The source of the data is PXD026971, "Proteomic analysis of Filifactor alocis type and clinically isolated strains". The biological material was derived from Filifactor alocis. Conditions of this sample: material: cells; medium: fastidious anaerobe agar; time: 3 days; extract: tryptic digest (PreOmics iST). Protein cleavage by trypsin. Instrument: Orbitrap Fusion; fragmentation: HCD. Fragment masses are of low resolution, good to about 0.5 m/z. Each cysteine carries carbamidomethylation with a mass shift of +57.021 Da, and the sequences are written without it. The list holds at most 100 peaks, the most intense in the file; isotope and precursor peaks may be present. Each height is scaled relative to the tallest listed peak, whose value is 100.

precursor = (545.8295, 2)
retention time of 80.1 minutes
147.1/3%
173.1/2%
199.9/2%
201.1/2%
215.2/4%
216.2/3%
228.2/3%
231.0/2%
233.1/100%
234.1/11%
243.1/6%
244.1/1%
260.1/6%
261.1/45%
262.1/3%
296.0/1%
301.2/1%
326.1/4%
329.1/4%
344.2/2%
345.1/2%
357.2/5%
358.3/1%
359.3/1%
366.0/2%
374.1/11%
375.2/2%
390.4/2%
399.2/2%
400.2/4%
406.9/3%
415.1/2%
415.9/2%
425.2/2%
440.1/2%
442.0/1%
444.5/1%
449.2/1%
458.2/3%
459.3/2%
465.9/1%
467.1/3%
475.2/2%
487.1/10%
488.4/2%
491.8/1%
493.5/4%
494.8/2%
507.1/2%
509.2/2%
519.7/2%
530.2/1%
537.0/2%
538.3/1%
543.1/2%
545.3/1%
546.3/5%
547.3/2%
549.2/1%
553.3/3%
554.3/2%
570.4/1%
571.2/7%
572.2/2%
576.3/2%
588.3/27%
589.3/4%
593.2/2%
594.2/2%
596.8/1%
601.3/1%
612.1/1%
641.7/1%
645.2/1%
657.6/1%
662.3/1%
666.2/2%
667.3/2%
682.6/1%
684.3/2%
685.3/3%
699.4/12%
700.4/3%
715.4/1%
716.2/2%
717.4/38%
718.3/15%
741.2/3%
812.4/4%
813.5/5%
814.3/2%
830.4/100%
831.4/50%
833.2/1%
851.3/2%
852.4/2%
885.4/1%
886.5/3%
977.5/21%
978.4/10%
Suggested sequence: LFLETLNLK
Confidence in the match: 99%
Lower-ranked matches: -
Formula: C52H87N11O14 | Monoisotopic mass: 1089.6434 Da | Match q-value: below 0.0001 | Protein: Phosphoribosylformylglycinamidine cyclo-ligase (purM, D6GSD9) | Position in protein: 199-207 | Species: Filifactor alocis | Precursor neutral mass: 1089.644 Da | Stretches of unproven order: L6-N7
Annotation: 147.1 y(1), 233.1 a(2), 260.1 y(2), 261.1 b(2), 374.1 y(3) or b(3), 475.2 a(4), 487.1 y(4), 571.2 y(5)-17, 572.2 y(5)-17 iso1, 588.3 y(5), 589.3 y(5) iso1, 699.4 b(6)-18 or y(6)-18, 717.4 y(6), 718.3 y(6) iso1, 812.4 y(7)-18, 830.4 y(7), 977.5 y(8), 978.4 y(8) iso1